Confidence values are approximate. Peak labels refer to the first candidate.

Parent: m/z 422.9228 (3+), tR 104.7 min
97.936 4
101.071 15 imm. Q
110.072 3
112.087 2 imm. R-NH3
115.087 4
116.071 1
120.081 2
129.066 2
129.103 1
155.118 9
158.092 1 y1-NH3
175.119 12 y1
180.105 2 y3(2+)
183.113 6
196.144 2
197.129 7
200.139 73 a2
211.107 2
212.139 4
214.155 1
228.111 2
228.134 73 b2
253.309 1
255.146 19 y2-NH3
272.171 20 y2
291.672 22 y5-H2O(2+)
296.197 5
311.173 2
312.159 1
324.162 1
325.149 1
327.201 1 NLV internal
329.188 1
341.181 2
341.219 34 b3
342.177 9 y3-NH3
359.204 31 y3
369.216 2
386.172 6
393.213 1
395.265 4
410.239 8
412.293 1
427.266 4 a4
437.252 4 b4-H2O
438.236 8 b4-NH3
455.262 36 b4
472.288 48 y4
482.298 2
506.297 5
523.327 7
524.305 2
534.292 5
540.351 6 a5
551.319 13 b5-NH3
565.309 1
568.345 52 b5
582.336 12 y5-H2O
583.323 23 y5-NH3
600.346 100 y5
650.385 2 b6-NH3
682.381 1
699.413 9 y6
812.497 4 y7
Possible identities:
1) [Carbamidomethyl]-GILNLVQISPR: favoured

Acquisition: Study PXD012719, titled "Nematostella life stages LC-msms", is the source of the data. The analysed material came from Nematostella vectensis. Digested with trypsin. Data were collected with HCD fragmentation on Q Exactive.